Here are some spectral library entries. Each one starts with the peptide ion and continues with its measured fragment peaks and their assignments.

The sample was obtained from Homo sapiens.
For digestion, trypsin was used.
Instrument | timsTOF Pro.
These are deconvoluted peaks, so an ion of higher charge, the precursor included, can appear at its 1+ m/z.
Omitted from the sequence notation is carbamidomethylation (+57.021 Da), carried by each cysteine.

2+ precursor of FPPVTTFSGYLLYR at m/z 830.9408
x=1513.813 y=100 [y13]
x=1660.886 y=24 [precursor]
x=1220.638 y=24 [y10]
x=1416.757 y=19 [y12]
x=708.883 y=18 [y12++]
x=871.468 y=17 [y7]
x=1491.869 y=15
x=1018.539 y=9 [y8]
x=1119.582 y=9 [y9]
x=1495.801 y=7 [y13-H2O]
x=542.299 y=6 [b5]
x=441.246 y=6 [b4]
x=342.180 y=5 [b3]
x=475.299 y=5
x=759.418 y=4
x=217.133 y=4 [a2]
x=528.225 y=4
x=625.345 y=4 [b6-H2O]
x=790.411 y=3 [b7]
x=784.439 y=3 [y6]
x=478.225 y=3
x=593.954 y=3
x=599.280 y=3
x=1319.702 y=3 [y11]
x=1050.904 y=3
x=1153.674 y=3
x=364.726 y=3
x=699.403 y=3
x=280.169 y=2
x=1064.932 y=2
x=765.961 y=2
x=984.493 y=2
x=1020.533 y=2
x=773.363 y=2
x=546.294 y=2 [int PVTTF]
x=700.378 y=2 [y12-NH3++]
x=733.321 y=2
x=573.858 y=2
x=872.536 y=2
x=1571.892 y=2
x=1003.904 y=2
x=1416.594 y=2
x=633.307 y=2
x=922.342 y=2
x=760.459 y=2
x=260.191 y=2
x=628.368 y=2
x=1032.523 y=2
x=603.309 y=2
x=739.491 y=2
x=836.541 y=2
x=729.887 y=2
x=714.438 y=2
x=413.260 y=2
x=1075.570 y=2
x=826.495 y=2
x=412.725 y=2
x=606.269 y=2
x=566.343 y=2
x=1355.718 y=2
x=599.326 y=2
x=316.096 y=2
x=899.506 y=2
x=973.586 y=2
P(correct): 0.99

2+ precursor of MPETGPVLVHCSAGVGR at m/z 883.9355
x=1766.872 y=100 [precursor]
x=1635.828 y=30 [y16]
x=844.385 y=17
x=942.460 y=14 [y9]
x=843.392 y=13 [y8]
x=1749.847 y=12
x=1409.740 y=11 [y14]
x=626.339 y=8 [y12++]
x=424.262 y=6
x=885.953 y=6
x=819.935 y=6
x=865.931 y=5
x=575.395 y=5
x=1309.679 y=4
x=1181.562 y=4
x=286.126 y=4
x=665.313 y=4
x=691.286 y=4
x=801.363 y=4
x=817.412 y=4
x=820.416 y=4
x=459.188 y=4 [b4]
x=712.353 y=4
x=227.099 y=3
x=1410.778 y=3
x=800.906 y=3
x=552.257 y=3
x=541.324 y=3
x=925.509 y=3
x=331.194 y=3
x=1236.650 y=3
x=407.192 y=3
x=924.479 y=3 [b9]
x=1056.537 y=3
x=546.298 y=3 [y6]
x=825.430 y=3 [b8]
x=886.501 y=3
x=314.151 y=3
x=1310.714 y=2
x=695.304 y=2
x=310.140 y=2
x=1253.645 y=2
x=1252.681 y=2
x=1090.551 y=2
x=458.242 y=2
x=636.350 y=2
x=1055.559 y=2 [y10]
x=688.329 y=2 [y7-H2O]
x=634.339 y=2
x=887.651 y=1
x=1058.550 y=1
x=1057.391 y=1
x=667.197 y=1
P(correct): 0.99